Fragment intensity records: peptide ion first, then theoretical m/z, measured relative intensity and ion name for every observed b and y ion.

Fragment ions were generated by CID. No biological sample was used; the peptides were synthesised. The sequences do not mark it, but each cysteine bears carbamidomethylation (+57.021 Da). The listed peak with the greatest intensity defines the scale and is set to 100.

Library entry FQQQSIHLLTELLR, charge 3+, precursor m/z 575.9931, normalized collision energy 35
m=994.604 i=2 y8
m=857.545 i=7 y7
m=789.952 i=6 y13 2+
m=744.461 i=11 y6
m=732.367 i=1 b6
m=725.922 i=100 y12 2+
m=719.888 i=2 b12 2+
m=661.893 i=11 y11 2+
m=631.377 i=19 y5
m=598.825 i=10 b10 2+
m=597.864 i=7 y10 2+
m=554.348 i=4 y9 2+
m=548.301 i=5 b9 2+
m=532.251 i=3 b4
m=530.330 i=5 y4
m=497.806 i=8 y8 2+
m=491.759 i=5 b8 2+
m=435.217 i=5 b7 2+
m=404.193 i=3 b3
m=401.287 i=3 y3
m=288.203 i=1 y2
m=276.134 i=18 b2

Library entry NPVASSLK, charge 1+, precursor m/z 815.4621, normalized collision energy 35
m=701.419 i=68 y7
m=669.357 i=36 b7
m=604.366 i=30 y6
m=556.273 i=16 b6
m=505.298 i=100 y5
m=469.241 i=25 b5
m=434.261 i=74 y4
m=382.208 i=43 b4
m=347.229 i=15 y3
m=311.171 i=23 b3
m=260.197 i=2 y2

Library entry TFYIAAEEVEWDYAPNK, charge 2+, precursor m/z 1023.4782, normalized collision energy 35
m=1899.844 i=5 b16
m=1688.748 i=100 b14
m=1634.770 i=4 y14
m=1617.711 i=36 b13
m=1521.686 i=12 y13
m=1454.647 i=17 b12
m=1450.649 i=20 y12
m=1379.611 i=14 y11
m=1339.620 i=33 b11
m=1250.569 i=17 y10
m=1153.541 i=26 b10
m=1121.526 i=23 y9
m=972.954 i=1 y16 2+
m=925.430 i=17 b8
m=899.420 i=4 y15 2+
m=893.415 i=49 y7
m=817.888 i=2 y14 2+
m=796.388 i=7 b7
m=725.828 i=1 y12 2+
m=707.336 i=33 y6
m=690.309 i=1 y11 2+
m=667.345 i=4 b6
m=596.308 i=3 b5
m=592.309 i=14 y5
m=525.271 i=3 b4
m=429.246 i=22 y4
m=412.187 i=3 b3
m=358.208 i=39 y3

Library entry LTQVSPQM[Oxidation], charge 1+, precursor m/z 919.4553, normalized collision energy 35
m=754.409 i=12 b7
m=705.324 i=13 y6
m=626.351 i=2 b6
m=577.265 i=9 y5
m=529.298 i=5 b5
m=478.197 i=42 y4
m=391.165 i=100 y3
m=294.112 i=2 y2

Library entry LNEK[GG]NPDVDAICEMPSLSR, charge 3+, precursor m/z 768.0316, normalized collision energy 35
m=1323.654 i=10 b11
m=1278.582 i=3 y11
m=1210.570 i=10 b10
m=1163.555 i=3 y10
m=1139.533 i=3 b9
m=1095.002 i=1 y18 2+
m=1092.518 i=10 y9
m=1064.488 i=4 b18 2+
m=1037.980 i=10 y17 2+
m=1024.506 i=7 b8
m=1020.972 i=8 b17 2+
m=979.434 i=69 y8
m=973.459 i=7 y16 2+
m=964.430 i=3 b16 2+
m=925.437 i=2 b7
m=920.914 i=2 b15 2+
m=872.387 i=24 b14 2+
m=852.390 i=7 y15 2+
m=819.403 i=34 y7
m=810.410 i=2 b6
m=806.867 i=22 b13 2+
m=795.369 i=11 y14 2+
m=742.346 i=19 b12 2+
m=713.358 i=21 b5
m=690.360 i=34 y6
m=689.329 i=3 y12 2+
m=662.331 i=26 b11 2+
m=639.794 i=9 y11 2+
m=605.789 i=24 b10 2+
m=599.315 i=7 b4
m=582.281 i=4 y10 2+
m=570.270 i=3 b9 2+
m=559.320 i=100 y5
m=546.762 i=11 y9 2+
m=512.757 i=3 b8 2+
m=490.220 i=19 y8 2+
m=463.222 i=2 b7 2+
m=462.267 i=5 y4
m=375.235 i=2 y3
m=357.177 i=3 b3
m=345.684 i=2 y6 2+
m=300.161 i=1 b4 2+
m=280.164 i=2 y5 2+
m=262.151 i=4 y2

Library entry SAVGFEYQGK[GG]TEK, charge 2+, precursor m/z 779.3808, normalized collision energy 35
m=1411.649 i=9 b12
m=1399.685 i=2 y11
m=1300.617 i=31 y10
m=1282.606 i=6 b11
m=1243.595 i=15 y9
m=1181.559 i=22 b10
m=1096.527 i=63 y8
m=967.484 i=80 y7
m=939.421 i=4 b9
m=882.399 i=13 b8
m=804.421 i=29 y6
m=754.341 i=10 b7
m=735.865 i=11 y12 2+
m=706.328 i=1 b12 2+
m=700.346 i=100 y11 2+
m=676.362 i=69 y5
m=650.812 i=72 y10 2+
m=641.807 i=11 b11 2+
m=622.301 i=16 y9 2+
m=619.341 i=10 y4
m=591.277 i=11 b6
m=548.767 i=4 y8 2+
m=484.246 i=2 y7 2+
m=462.235 i=8 b5
m=377.203 i=21 y3
m=315.166 i=3 b4
m=276.155 i=2 y2
m=258.145 i=4 b3

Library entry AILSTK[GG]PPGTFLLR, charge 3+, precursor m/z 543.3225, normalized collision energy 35
m=900.530 i=5 y8
m=803.477 i=3 y7
m=728.430 i=23 b6
m=722.420 i=100 y12 2+
m=706.425 i=1 y6
m=665.878 i=41 y11 2+
m=649.403 i=1 y5
m=622.362 i=9 y10 2+
m=571.838 i=12 y9 2+
m=548.355 i=2 y4
m=486.292 i=2 b5
m=450.769 i=73 y8 2+
m=413.245 i=2 b7 2+
m=402.242 i=2 y7 2+
m=401.287 i=2 y3
m=385.245 i=3 b4
m=298.213 i=7 b3
m=185.128 i=8 b2

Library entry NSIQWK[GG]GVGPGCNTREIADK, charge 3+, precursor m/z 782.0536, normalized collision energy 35
m=1317.622 i=1 y12
m=1115.555 i=2 y19 2+
m=1099.524 i=6 b19 2+
m=1084.553 i=3 b9
m=1072.039 i=27 y18 2+
m=1042.010 i=5 b18 2+
m=1027.532 i=9 b8
m=1015.497 i=27 y17 2+
m=1006.492 i=39 b17 2+
m=951.468 i=45 y16 2+
m=949.950 i=3 b16 2+
m=946.495 i=1 y8
m=928.464 i=2 b7
m=871.442 i=7 b6
m=858.428 i=49 y15 2+
m=832.452 i=2 y7
m=737.359 i=100 y14 2+
m=731.405 i=2 y6
m=708.849 i=12 y13 2+
m=699.833 i=1 b12 2+
m=659.314 i=75 y12 2+
m=630.804 i=23 y11 2+
m=629.304 i=5 b5
m=582.277 i=1 y10 2+
m=575.304 i=1 y5
m=553.767 i=2 y9 2+
m=446.261 i=2 y4
m=443.225 i=2 b4
m=333.177 i=2 y3
m=315.166 i=10 b3
m=262.140 i=2 y2

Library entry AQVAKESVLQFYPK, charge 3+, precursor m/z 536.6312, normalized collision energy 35
m=926.531 i=2 b9
m=813.446 i=13 b8
m=795.440 i=17 y6
m=731.390 i=2 b13 2+
m=714.378 i=3 b7
m=704.895 i=100 y12 2+
m=682.356 i=27 y5
m=655.361 i=33 y11 2+
m=619.843 i=3 y10 2+
m=601.332 i=9 b11 2+
m=555.795 i=5 y9 2+
m=554.297 i=15 y4
m=527.798 i=12 b10 2+
m=498.303 i=3 b5
m=463.769 i=7 b9 2+
m=447.758 i=1 y7 2+
m=407.229 i=13 y3
m=398.224 i=21 y6 2+
m=370.208 i=2 b4
m=341.682 i=2 y5 2+
m=299.171 i=7 b3
m=244.166 i=6 y2
m=200.103 i=12 b2

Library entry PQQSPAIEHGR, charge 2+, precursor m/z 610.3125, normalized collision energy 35
m=1122.565 i=2 y10
m=1045.506 i=2 b10
m=994.506 i=93 y9
m=988.485 i=8 b9
m=866.448 i=76 y8
m=851.426 i=12 b8
m=779.416 i=100 y7
m=722.383 i=11 b7
m=682.363 i=7 y6
m=561.786 i=14 y10 2+
m=538.262 i=1 b5
m=498.242 i=39 y4
m=494.746 i=2 b9 2+
m=441.209 i=27 b4
m=390.212 i=2 y7 2+
m=369.199 i=32 y3
m=354.177 i=34 b3
m=232.140 i=8 y2
m=226.119 i=44 b2

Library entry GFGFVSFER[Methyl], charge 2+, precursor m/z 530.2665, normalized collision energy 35
m=871.398 i=3 b8
m=855.436 i=54 y7
m=798.414 i=13 y6
m=742.356 i=3 b7
m=651.346 i=100 y5
m=595.287 i=11 b6
m=552.278 i=96 y4
m=508.255 i=60 b5
m=501.756 i=4 y8 2+
m=465.246 i=20 y3
m=428.222 i=8 y7 2+
m=409.187 i=34 b4
m=399.711 i=3 y6 2+
m=318.177 i=6 y2
m=262.119 i=13 b3
m=205.097 i=13 b2
m=189.135 i=3 y1

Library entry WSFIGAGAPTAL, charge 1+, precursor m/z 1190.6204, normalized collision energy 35
m=1059.526 i=72 b11
m=1004.541 i=2 y11
m=988.489 i=20 b10
m=917.509 i=13 y10
m=887.441 i=2 b9
m=790.388 i=100 b8
m=770.441 i=13 y9
m=719.351 i=12 b7
m=662.330 i=9 b6
m=657.357 i=36 y8
m=600.335 i=10 y7
m=529.298 i=6 y6
m=472.277 i=5 y5
m=401.239 i=14 y4

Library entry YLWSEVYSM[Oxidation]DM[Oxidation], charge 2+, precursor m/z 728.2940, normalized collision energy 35
m=1290.535 i=3 b10
m=1179.433 i=5 y9
m=1175.508 i=4 b9
m=1028.472 i=3 b8
m=993.354 i=16 y8
m=941.440 i=60 b7
m=906.322 i=3 y7
m=778.377 i=72 b6
m=777.279 i=28 y6
m=679.309 i=40 b5
m=678.211 i=100 y5
m=550.266 i=4 b4
m=515.148 i=82 y4
m=463.234 i=10 b3
m=428.116 i=5 y3
m=281.080 i=9 y2
m=277.155 i=4 b2

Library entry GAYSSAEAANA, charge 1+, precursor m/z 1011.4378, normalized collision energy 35
m=922.390 i=51 b10
m=883.379 i=9 y9
m=808.347 i=100 b9
m=737.310 i=30 b8
m=720.316 i=5 y8
m=666.273 i=13 b7
m=633.284 i=6 y7
m=546.252 i=5 y6
m=537.230 i=3 b6
m=475.215 i=1 y5